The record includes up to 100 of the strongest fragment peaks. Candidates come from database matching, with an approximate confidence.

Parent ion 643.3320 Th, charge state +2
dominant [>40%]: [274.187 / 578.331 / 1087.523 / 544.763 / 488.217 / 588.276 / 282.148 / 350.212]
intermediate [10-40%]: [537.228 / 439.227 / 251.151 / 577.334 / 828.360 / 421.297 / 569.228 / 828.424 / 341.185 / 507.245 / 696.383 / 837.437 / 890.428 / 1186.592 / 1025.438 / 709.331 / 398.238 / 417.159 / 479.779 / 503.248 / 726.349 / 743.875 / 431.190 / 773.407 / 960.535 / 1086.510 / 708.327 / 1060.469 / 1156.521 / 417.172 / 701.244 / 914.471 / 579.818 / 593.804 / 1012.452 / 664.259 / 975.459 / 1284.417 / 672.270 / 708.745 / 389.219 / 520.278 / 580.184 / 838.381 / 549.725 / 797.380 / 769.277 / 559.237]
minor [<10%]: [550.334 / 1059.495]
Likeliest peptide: VVLHEGDFDVR
Assignment confidence: strong
Calculated monoisotopic mass: 1284.6463 Da | Mass error: +2.5 ppm | Explained intensity: 20% | Backbone bonds with an ion: 5 of 10 | Protein match: SOUL domain heme-binding protein (CCNA_02632, A0A0H3C9K4) | Protein positions: 33-43 | Neutral mass: 1284.649 Da | Residues the ladder does not order: L3-E5, G6-F8, V10-R11
Assigned peaks: y2 (274.187); y3 (389.219); a5 (550.334); b5 (578.331); y10++ (593.804); y6 (708.327); y9 (1087.523); y10 (1186.592)

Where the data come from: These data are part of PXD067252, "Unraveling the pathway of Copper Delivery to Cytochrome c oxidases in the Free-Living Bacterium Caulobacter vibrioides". Source species: Caulobacter vibrioides NA1000. Protein cleavage by trypsin. The peptides were measured on timsTOF Pro.